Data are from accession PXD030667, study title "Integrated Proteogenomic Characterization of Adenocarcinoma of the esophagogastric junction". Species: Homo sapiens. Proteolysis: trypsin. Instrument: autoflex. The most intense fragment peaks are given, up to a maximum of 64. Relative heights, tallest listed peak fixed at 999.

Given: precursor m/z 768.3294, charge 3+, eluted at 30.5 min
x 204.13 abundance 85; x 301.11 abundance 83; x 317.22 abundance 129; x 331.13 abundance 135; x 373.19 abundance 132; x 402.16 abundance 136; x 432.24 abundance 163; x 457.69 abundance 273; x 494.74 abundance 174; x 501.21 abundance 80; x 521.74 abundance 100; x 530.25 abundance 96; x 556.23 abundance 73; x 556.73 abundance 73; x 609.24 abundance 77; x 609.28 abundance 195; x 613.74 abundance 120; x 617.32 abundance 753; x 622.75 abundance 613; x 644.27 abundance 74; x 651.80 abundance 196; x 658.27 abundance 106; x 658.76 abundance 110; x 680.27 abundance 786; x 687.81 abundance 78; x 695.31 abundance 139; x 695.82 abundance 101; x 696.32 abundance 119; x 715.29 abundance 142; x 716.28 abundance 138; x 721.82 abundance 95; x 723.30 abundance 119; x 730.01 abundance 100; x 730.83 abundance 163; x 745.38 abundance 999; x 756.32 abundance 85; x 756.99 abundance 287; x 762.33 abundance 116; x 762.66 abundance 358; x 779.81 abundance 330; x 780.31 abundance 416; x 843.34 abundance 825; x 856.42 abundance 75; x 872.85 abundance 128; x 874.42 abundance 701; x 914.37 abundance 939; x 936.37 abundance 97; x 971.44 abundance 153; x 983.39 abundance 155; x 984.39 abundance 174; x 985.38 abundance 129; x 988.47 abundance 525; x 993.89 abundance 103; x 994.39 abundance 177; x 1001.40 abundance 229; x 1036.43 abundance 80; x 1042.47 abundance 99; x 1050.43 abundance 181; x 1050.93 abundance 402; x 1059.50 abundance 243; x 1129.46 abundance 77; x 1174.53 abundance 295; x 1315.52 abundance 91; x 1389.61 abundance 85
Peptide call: RDSLGAY(+79.97)ASQDANEQGQDLGK
Assignment confidence: more likely than not, 65%
Also possible: RDS(+79.97)LGAYASQDANEQGQDLGK (less likely, 35%)
Observed mass: 2301.966 Da
Fragment assignments (first sequence): {"y2+ +GK": 204.13, "y3+ +L": 317.22, "y4+ +D": 432.24, "y6+ +GQ": 617.32, "y7+ +Q": 745.38, "y7++": 373.19, "y8+ +E": 874.42, "y9+ +N": 988.47, "y9++": 494.74, "y10+ +A": 1059.50, "y10++": 530.25, "y11+ +D": 1174.53, "y12++ +Q": 651.80, "y13+ +S": 1389.61, "y13++": 695.31, "y14++ +A": 730.83, "b7+": 843.34, "b8+ +A": 914.37, "b8++": 457.69, "b9+ +S": 1001.40, "b9++": 501.21, "b10+ +Q": 1129.46, "b11++ +D": 622.75, "b12+ +A": 1315.52, "b12++": 658.27, "b13++ +N": 715.29, "b14++ +E": 779.81, "b17++ +QGQ": 936.37, "b18++ +D": 993.89, "b19++ +L": 1050.43, "y8-H2O+": 856.42, "y9-NH3+": 971.44, "y10-NH3+": 1042.47, "y10-NH3++": 521.74, "y14-H2O++": 721.82, "b9-H2O+": 983.39, "b10-H2O++": 556.23, "b11-H2O++": 613.74, "b18-NH3++": 985.38, "precursor-H2O+++": 762.33, "precursor-NH3+++": 762.66, "int. DAN": 301.11, "b10-H2O++ isotope": 556.73, "b12++ isotope": 658.76, "b14++ isotope": 780.31, "b9-H2O+ isotope": 984.39, "b18++ isotope": 994.39, "b19++ isotope": 1050.93}